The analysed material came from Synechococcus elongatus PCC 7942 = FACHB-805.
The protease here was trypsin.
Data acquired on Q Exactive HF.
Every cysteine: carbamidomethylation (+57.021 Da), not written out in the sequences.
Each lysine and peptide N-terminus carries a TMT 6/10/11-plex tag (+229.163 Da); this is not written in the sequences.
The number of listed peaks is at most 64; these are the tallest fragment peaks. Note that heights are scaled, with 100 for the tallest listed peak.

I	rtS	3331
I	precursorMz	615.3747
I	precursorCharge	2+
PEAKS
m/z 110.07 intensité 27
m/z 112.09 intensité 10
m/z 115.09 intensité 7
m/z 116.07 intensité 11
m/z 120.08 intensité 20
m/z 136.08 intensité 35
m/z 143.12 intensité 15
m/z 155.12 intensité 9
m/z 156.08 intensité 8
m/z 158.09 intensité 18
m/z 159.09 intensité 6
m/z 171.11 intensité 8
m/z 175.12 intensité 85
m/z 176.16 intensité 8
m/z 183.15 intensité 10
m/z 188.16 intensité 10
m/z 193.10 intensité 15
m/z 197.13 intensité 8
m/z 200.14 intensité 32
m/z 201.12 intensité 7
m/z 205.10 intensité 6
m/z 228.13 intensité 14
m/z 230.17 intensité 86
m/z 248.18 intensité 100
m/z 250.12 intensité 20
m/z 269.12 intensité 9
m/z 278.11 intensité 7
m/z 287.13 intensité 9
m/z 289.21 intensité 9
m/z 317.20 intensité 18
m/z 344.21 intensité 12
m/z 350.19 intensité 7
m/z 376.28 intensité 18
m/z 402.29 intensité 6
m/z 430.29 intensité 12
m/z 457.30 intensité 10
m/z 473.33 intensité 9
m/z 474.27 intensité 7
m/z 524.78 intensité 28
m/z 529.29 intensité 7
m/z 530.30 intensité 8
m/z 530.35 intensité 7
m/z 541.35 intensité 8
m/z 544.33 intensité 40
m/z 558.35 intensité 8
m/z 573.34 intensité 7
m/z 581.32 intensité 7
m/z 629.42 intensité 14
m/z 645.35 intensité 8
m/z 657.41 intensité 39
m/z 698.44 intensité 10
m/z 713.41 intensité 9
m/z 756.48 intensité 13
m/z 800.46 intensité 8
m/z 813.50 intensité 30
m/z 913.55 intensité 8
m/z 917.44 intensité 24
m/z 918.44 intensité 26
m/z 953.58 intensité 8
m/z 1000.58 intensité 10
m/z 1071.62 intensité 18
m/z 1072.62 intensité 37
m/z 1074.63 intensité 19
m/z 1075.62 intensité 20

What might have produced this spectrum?
SLNLVGLER (99%)

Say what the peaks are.
112.09 → immonium R-NH3
158.09 → y1-NH3
175.12 → y1
230.17 → whole tag
287.13 → y2-NH3
289.21 → a1
317.20 → b1
402.29 → a2
430.29 → b2
474.27 → y4
544.33 → b3
573.34 → y5
629.42 → a4
657.41 → b4
756.48 → b5
800.46 → y7
813.50 → b6
913.55 → y8

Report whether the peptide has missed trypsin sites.
Missed sites: 0.

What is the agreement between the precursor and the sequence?
The theoretical m/z is 615.3744, which gives an error of +0.5 ppm.

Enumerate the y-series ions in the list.
y1, y4, y5, y7 and y8.